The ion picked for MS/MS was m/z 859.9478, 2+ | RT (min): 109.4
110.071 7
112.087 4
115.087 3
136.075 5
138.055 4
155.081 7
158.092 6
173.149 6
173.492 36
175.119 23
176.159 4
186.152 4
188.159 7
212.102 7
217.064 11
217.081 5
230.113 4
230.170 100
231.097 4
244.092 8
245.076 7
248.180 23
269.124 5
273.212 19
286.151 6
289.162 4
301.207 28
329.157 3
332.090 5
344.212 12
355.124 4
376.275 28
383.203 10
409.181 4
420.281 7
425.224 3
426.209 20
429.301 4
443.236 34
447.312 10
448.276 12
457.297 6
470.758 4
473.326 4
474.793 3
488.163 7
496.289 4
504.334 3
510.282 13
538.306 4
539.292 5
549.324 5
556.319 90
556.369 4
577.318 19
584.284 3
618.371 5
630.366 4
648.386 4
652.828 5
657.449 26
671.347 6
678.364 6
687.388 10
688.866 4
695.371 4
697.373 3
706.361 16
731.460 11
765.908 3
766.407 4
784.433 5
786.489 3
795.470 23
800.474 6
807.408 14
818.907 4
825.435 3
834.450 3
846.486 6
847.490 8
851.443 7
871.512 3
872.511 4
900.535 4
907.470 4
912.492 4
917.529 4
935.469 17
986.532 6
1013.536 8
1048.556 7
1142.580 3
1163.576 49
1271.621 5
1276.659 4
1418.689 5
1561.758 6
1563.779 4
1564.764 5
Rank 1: (+229.16)-AFEETQIDIPGGGR, 0.99
PTMs: a TMT 6/10/11-plex tag on the N-terminus
Theoretical neutral mass: 1717.8838 Da
Mass error: -1.6 ppm
Explained intensity: 56%
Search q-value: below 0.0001
Neutral mass: 1717.881 Da
Order taken from the database: P10-G11
Matched peaks:
* 175.119 = y1+
* 289.162 = y3+
* 443.236 = y5+
* 556.319 = y6+
* 671.347 = y7+
* 784.433 = y8+
* 912.492 = y9+
* 1013.536 = y10+
* 1142.580 = y11+
* 1271.621 = y12+
* 1418.689 = y13+
* 301.207 = b1+
* 448.276 = b2+
* 577.318 = b3+
* 706.361 = b4+
* 807.408 = b5+
* 935.469 = b6+
* 1048.556 = b7+
* 1163.576 = b8+
* 1276.659 = b9+
* 158.092 = y1-NH3+
* 329.157 = y4-NH3+
* 426.209 = y5-NH3+
* 539.292 = y6-NH3+
* 273.212 = a1+
* 420.281 = a2+
* 549.324 = a3+
* 678.364 = a4+
* 907.470 = a6+
* 851.443 = precursor-NH3++
* 155.081 = int PG
* 212.102 = int PGG
* 230.113 = int TQ
* 231.097 = int ET
* 269.124 = int PGGG
* 112.087 = imm. R-NH3
* 230.170 = cleaved tag

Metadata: Sample organism: Sus scrofa domesticus. Sample details: strain: Large White; material: myocardial tissue. Proteins were cut into peptides with trypsin. These are HCD spectra acquired on Orbitrap Fusion.